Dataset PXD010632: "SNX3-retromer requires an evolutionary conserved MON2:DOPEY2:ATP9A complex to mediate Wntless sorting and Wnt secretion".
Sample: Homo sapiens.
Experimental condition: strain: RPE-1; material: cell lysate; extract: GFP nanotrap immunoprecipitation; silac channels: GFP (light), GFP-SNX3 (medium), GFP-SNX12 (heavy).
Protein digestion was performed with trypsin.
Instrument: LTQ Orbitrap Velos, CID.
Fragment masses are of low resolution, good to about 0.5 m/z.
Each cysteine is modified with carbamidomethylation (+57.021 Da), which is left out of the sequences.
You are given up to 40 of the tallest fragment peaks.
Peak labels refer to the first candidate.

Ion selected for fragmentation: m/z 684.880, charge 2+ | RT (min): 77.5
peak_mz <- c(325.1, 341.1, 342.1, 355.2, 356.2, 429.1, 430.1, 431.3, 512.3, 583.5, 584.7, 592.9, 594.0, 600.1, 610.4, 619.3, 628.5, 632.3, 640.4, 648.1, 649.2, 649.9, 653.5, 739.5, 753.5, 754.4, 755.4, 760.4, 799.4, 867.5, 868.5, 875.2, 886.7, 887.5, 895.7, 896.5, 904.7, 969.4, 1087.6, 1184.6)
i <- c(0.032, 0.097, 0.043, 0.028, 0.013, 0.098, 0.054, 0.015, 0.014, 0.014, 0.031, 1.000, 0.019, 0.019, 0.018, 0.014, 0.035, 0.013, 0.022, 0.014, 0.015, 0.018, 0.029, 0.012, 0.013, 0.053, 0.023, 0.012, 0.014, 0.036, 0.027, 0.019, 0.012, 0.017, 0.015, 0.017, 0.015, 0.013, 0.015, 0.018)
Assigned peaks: 512.3 [y4], 640.4 [y5 +Q], 754.4 [y6 +N], 867.5 [y7 +I], 592.9 [y10 2+ +PGY], 628.5 [y11 2+ +A], 755.4 [y6 13C]
Peptide candidates:
#1 LAPGYINQEVVR[Label:13C(6)15N(4)], probability 0.99
Mods: a heavy SILAC label on R12 | Theoretical neutral mass: 1367.7437 Da | Bonds covered: 6 of 11 | Protein match: F-box/LRR-repeat protein 18 (FBXL18, Q96ME1) | Location: 237-248 | Taxon: Homo sapiens | Neutral mass: 1367.745 Da | Stretches of unproven order: P3-Y5, E9-R12